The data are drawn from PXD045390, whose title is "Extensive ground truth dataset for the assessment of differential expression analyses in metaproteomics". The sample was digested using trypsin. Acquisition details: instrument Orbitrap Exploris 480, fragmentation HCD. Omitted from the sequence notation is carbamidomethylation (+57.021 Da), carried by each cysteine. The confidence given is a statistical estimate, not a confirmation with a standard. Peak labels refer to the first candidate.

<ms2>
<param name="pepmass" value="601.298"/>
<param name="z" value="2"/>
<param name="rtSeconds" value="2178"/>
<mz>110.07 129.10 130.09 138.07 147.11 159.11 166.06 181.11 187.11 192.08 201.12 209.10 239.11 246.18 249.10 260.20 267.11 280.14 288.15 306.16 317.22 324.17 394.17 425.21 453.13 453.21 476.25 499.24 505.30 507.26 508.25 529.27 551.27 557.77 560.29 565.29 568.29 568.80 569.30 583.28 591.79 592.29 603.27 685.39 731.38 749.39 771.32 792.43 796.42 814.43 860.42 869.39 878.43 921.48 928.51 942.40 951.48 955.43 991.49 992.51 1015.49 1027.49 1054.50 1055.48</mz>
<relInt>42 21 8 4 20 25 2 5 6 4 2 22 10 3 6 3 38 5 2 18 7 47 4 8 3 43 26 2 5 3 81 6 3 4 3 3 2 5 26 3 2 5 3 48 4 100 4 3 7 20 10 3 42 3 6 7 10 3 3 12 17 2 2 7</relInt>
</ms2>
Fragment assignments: 147.11 y1 | 260.20 y2 | 317.22 y3 | 505.30 y5 | 749.39 y7 | 878.43 y8 | 1015.49 y9 | 508.25 y9++ | 187.11 b2 | 324.17 b3 | 453.21 b4 | 942.40 b9 | 1055.48 b10 | 129.10 y1-H2O | 130.09 y1-NH3 | 685.39 y7-CH4SO | 731.38 y7-H2O | 814.43 y8-CH4SO | 860.42 y8-H2O | 951.48 y9-CH4SO | 476.25 y9-CH4SO++ | 499.24 y9-H2O++ | 306.16 b3-H2O | 159.11 a2 | 425.21 a4 | 1027.49 a10 | 569.30 p-CH4SO++ | 592.29 p-H2O++ | 239.11 internal HE-CO | 249.10 internal HE-H2O | 267.11 internal HE | 110.07 Imm-H
Sequences that fit:
1. SVHEPM[Oxidation]STGLK (99%)
Backbone bonds with an ion: 7 of 10 | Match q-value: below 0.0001 | Neutral mass: 1200.581 Da | Residues the ladder does not order: S1-V2, P5-M6, S7-T8